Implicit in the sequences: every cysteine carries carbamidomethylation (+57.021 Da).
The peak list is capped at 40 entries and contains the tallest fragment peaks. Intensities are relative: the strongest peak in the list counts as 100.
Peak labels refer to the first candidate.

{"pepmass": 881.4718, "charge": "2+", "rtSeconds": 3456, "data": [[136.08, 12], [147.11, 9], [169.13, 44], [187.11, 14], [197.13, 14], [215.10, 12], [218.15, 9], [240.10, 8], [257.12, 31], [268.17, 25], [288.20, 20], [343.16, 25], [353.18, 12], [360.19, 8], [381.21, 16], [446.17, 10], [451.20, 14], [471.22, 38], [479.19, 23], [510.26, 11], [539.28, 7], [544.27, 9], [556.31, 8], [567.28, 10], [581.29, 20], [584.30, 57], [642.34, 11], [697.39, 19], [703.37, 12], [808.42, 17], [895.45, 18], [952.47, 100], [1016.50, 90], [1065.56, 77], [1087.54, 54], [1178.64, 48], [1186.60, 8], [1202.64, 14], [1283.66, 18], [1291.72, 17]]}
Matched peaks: 136.08 immonium Y, 147.11 y1, 187.11 a2, 215.10 b2, 218.15 y2, 257.12 internal QQ, 343.16 b3, 381.21 y3, 471.22 b4, 510.26 y4, 556.31 a5, 567.28 b5-NH3, 581.29 y5, 584.30 b5, 697.39 b6, 808.42 y8, 895.45 y9, 952.47 y10, 1065.56 y11, 1178.64 y12, 1291.72 y13
Call: DVQQLILGSGGIAEYAK
Match probability: 99%
Mods: none; Monoisotopic mass: 1760.9309 Da; Explained intensity: 59%; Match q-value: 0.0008; Organism: Synechocystis sp.; Precursor neutral mass: 1760.929 Da; Order not shown by the fragments: D1-V2, G10-I12

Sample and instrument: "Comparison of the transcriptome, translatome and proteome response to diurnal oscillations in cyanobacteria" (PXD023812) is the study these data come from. The specimen is from Synechocystis sp. PCC 6803 substr. GT-I. Recorded for this sample: strain: PCC 6803 substrain GT-I; material: cells; medium: BG-11; setting: turbidostat photobioreactor, artificial day-night light regime, 7% CO2. Proteins were digested with trypsin. The peptide ions were fragmented by HCD; the mass spectrometer was Q Exactive HF.